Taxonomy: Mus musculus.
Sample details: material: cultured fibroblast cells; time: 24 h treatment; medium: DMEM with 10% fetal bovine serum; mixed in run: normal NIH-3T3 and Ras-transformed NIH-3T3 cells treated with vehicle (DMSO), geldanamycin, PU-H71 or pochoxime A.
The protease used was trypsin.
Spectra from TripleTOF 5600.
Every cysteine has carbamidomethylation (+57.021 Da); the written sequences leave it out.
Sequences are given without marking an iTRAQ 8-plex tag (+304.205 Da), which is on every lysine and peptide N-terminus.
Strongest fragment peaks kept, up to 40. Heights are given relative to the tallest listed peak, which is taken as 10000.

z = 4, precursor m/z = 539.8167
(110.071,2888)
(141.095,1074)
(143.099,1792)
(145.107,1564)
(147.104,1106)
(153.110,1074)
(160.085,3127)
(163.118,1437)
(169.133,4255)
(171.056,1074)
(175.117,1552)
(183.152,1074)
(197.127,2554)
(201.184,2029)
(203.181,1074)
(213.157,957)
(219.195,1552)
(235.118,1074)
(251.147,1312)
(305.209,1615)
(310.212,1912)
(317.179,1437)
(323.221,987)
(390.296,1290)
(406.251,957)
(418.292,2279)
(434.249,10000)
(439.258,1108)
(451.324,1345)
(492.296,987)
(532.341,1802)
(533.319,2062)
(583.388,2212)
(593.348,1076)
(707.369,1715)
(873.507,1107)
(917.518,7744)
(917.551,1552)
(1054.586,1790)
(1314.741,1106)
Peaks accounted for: y1 +R (175.117); y4 +GLF (492.296); y5 +T (593.348); y8 +PLN (917.518); y9 +H (1054.586); y11 +FI (1314.741); b1 +E (434.249); b2 +V (533.319); int PVI (310.212); Imm-H (110.071)
Best hit: EVPVIFIHPLNTGLFR (prob. 0.99)
Modifications: only the fixed ones
Monoisotopic mass: 2155.2460 Da
Error: -3.9 ppm
Matched intensity: 40%
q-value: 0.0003
Precursor neutral mass: 2155.238 Da
Stretches of unproven order: P3-I5, F6-I7, P9-N11, G13-F15